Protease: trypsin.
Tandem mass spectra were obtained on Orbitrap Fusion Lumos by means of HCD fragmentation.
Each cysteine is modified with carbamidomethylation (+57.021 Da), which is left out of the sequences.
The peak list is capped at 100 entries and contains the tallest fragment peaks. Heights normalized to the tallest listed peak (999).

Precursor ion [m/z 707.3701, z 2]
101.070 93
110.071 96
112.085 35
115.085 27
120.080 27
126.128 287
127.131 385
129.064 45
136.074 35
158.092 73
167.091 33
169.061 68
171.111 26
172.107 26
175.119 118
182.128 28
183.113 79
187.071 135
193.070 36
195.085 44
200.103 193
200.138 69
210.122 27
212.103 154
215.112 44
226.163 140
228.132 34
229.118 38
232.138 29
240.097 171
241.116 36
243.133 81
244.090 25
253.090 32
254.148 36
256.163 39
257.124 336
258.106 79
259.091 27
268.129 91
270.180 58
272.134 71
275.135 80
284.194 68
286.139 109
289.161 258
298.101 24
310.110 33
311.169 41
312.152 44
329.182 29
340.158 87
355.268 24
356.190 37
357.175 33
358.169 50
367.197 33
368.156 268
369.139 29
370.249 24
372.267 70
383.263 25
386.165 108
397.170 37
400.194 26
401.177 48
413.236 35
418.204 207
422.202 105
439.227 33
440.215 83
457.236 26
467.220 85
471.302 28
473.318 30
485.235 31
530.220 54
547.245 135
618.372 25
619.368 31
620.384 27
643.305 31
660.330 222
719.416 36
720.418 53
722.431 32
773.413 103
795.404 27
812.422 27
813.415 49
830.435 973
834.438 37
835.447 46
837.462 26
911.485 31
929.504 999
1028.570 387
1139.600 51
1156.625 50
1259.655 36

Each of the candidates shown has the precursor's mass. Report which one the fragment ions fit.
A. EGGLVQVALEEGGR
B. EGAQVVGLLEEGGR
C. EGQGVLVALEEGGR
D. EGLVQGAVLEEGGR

Selected: B, EGAQVVGLLEEGGR.

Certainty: very high
Fragment annotation: 175.119 y1; 232.138 y2; 289.161 y3; 418.204 y4; 547.245 y5; 660.330 y6; 773.413 y7; 830.435 y8; 929.504 y9; 1028.570 y10; 1156.625 y11; 187.071 b2; 258.106 b3; 386.165 b4; 485.235 b5; 158.092 y1-NH3; 215.112 y2-NH3; 272.134 y3-NH3; 400.194 y4-H2O; 401.177 y4-NH3; 530.220 y5-NH3; 643.305 y6-NH3; 812.422 y8-H2O; 813.415 y8-NH3; 911.485 y9-H2O; 1139.600 y11-NH3; 169.061 b2-H2O; 240.097 b3-H2O; 368.156 b4-H2O; 369.139 b4-NH3; 467.220 b5-H2O; 358.169 a4; 457.236 a5; 129.064 internal-GA; 171.111 internal-GL; 172.107 internal-AQ-CO; 200.103 internal-AQ; 200.138 internal-QV-CO; 228.132 internal-QV; 243.133 internal-LE; 244.090 internal-EGG; 256.163 internal-VVG; 257.124 internal-GAQ; 259.091 internal-EE; 270.180 internal-VGL; 284.194 internal-GLL; 356.190 internal-GAQV; 383.263 internal-VGLL; 413.236 internal-GLLE; 101.070 imm Q; 112.085 imm R-NH3